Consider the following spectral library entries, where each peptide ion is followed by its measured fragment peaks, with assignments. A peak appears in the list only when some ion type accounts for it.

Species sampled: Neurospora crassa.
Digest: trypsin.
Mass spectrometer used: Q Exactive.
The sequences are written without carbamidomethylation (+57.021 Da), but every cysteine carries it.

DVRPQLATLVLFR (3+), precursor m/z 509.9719
101.071, 3 "immonium Q";
120.081, 100 "immonium F";
158.093, 5 "y1-17";
175.119, 22 "y1";
177.103, 31 "b3-18(2+)";
185.167, 6 "internal LV-28";
187.109, 9 "a2";
187.145, 13 "internal TL-28";
213.161, 4 "internal LV";
215.139, 8 "internal TL";
226.120, 8 "b4-17(2+)";
305.161, 7 "y2-17";
322.188, 8 "y2";
371.203, 4 "b3";
418.246, 4 "y3-17";
435.272, 22 "y3";
534.342, 27 "y4";
568.322, 3 "a5";
596.316, 24 "b5";
647.425, 11 "y5";
681.407, 10 "a6";
709.400, 13 "b6";
748.471, 19 "y6";
752.441, 4 "a7";
780.440, 7 "b7";
801.497, 4 "y7-18";
819.501, 4 "y7";
863.477, 7 "b8-18";
881.495, 6 "b8"
Certainty: 0.99